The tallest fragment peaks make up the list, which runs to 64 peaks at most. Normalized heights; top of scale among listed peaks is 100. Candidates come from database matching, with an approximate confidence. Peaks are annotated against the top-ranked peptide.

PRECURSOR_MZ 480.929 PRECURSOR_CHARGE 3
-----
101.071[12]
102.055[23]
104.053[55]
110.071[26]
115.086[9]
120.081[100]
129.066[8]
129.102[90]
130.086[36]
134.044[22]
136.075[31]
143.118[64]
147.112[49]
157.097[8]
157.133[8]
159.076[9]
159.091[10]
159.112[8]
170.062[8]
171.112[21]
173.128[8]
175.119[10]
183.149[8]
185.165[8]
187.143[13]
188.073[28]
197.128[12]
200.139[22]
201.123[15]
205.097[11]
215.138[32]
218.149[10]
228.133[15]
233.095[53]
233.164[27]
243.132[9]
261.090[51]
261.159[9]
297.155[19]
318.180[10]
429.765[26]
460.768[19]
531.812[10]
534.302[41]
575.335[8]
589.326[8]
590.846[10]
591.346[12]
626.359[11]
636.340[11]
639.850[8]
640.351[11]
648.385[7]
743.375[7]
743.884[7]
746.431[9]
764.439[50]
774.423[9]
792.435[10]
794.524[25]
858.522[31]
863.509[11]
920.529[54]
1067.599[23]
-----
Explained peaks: 147.112 is y1 +K | 218.149 is y2 +A | 764.439 is y7 | 863.509 is y8 +V | 920.529 is y9 +G | 460.768 is y9(2+) | 1067.599 is y10 +F | 534.302 is y10(2+) | 590.846 is y11(2+) +I | 261.090 is b2 +ME | 129.102 is y1-18 | 130.086 is y1-17 | 200.139 is y2-18 | 201.123 is y2-17 | 233.095 is a2 | 143.118 is VA-28 internal | 157.097 is GV internal | 171.112 is VA internal | 205.097 is FG internal | 215.138 is EI-28 internal | 233.164 is IF-28 internal | 243.132 is EI internal | 261.159 is IF internal | 318.180 is IFG internal | 102.055 is imm E | 104.053 is imm M | 120.081 is imm F | 136.075 is imm Y | 591.346 is y11(2+) 13C
Proposed sequence: MEIFGVGYRVAAK
ID confidence: almost certain, 99%
Elemental formula: C66H105N17O17S; Theoretical neutral mass: 1439.7595 Da; Measured neutral mass: 1439.765 Da; Order not fixed by the main ion series: M1-E2, G7-A11

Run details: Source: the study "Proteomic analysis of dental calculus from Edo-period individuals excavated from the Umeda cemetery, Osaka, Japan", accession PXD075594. Proteins were digested with trypsin. Recorded with HCD fragmentation (instrument: Q Exactive Plus).